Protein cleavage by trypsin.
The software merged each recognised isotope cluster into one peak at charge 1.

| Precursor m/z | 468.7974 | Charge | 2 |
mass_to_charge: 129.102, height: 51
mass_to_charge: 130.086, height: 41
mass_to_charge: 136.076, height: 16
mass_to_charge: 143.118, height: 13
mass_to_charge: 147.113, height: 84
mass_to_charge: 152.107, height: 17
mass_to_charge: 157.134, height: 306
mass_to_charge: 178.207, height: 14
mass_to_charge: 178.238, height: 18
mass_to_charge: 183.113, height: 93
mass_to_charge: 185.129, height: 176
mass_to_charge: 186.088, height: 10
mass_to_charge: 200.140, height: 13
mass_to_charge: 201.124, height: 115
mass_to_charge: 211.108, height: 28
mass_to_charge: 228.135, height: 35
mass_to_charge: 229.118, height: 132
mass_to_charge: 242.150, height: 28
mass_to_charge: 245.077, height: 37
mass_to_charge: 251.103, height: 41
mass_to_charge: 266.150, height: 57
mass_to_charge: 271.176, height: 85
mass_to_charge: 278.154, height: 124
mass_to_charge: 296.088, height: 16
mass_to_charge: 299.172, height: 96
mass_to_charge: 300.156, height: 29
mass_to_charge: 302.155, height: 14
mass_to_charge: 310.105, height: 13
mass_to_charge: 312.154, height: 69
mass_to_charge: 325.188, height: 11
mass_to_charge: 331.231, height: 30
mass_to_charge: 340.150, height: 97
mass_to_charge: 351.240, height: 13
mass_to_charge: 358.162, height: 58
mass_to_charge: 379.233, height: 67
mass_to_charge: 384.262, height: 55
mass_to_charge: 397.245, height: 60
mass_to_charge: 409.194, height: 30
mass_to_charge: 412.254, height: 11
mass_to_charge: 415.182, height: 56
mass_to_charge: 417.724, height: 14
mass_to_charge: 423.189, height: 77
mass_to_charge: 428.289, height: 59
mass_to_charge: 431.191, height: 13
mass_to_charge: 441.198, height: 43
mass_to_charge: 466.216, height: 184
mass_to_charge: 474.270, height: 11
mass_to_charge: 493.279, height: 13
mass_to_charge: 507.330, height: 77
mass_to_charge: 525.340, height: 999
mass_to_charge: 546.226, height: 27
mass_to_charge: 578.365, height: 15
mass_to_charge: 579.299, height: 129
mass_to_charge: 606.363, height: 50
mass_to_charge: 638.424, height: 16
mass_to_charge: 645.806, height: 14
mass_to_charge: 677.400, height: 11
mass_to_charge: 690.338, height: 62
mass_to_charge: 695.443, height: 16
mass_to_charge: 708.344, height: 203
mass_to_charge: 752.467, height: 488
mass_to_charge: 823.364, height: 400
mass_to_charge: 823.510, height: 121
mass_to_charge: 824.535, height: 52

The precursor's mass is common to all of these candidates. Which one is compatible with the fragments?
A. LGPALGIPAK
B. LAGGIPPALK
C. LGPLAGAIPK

Select B (LAGGIPPALK). b and y ions matched: 4 for A, 14 for B and 4 for C.

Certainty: firm
Assigned peaks:
129.102: y1-H2O
130.086: y1-NH3
147.113: y1
157.134: a2
185.129: b2
186.088: internal AGG
228.135: internal GGI
242.150: b3
266.150: internal PPA
271.176: a4
299.172: b4
325.188: internal GGIP
331.231: y3
379.233: internal IPPA
384.262: a5
412.254: b5
428.289: y4
525.340: y5
578.365: a7
606.363: b7
638.424: y6
677.400: b8
695.443: y7
752.467: y8
823.510: y9